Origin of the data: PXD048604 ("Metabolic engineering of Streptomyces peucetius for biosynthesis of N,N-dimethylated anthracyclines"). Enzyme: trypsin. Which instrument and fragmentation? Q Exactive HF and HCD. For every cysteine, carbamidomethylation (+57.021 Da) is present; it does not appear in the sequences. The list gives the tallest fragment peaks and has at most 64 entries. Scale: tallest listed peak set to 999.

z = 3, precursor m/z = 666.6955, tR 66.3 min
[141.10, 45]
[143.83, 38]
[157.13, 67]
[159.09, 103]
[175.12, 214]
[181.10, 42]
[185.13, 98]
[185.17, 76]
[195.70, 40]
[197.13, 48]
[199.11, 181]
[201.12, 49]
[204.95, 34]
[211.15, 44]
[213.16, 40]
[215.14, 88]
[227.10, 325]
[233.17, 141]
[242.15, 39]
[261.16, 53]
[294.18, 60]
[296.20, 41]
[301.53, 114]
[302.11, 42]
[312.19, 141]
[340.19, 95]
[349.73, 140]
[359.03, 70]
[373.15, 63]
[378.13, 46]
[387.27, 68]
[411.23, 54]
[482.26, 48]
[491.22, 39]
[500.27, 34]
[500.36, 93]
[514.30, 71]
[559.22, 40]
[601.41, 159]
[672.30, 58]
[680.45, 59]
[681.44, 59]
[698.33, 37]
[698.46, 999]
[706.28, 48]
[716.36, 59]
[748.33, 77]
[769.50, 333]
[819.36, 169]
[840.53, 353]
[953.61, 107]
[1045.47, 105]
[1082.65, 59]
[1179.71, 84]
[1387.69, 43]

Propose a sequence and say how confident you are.
LFDDWAAPEIAAPTLLVR
Assignment confidence: 99%
Lower-ranked matches: -

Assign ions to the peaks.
{"y6": 698.46, "y8": 840.53, "y7": 769.50, "PE internal": 227.10, "y1": 175.12, "PT internal": 199.11, "b7": 819.36, "y5": 601.41, "PTL internal": 312.19, "a2": 233.17, "y6²⁺": 349.73, "y9": 953.61, "b9": 1045.47, "imm. W": 159.09, "IA internal": 185.13, "PEI internal": 340.19, "y4": 500.36, "TL internal": 215.14, "y11": 1179.71, "b6": 748.33, "LV-CO internal": 185.17, "y3": 387.27, "IA-CO internal": 157.13, "DWA internal": 373.15, "PTL-H2O internal": 294.18, "y6-NH3": 681.44, "y6-H2O": 680.45, "y10": 1082.65, "APEI internal": 411.23, "b2": 261.16, "TL-H2O internal": 197.13, "PEIAA internal": 482.26, "FDD internal": 378.13, "PT-H2O internal": 181.10, "DW internal": 302.11, "LV internal": 213.16, "b4": 491.22}

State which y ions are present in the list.
y1, y3, y4, y5, y6, y7, y8, y9, y10 and y11.

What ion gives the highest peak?
The signal at m/z 698.46 corresponds to y6, namely the last 6 residues (PTLLVR), charge 1+.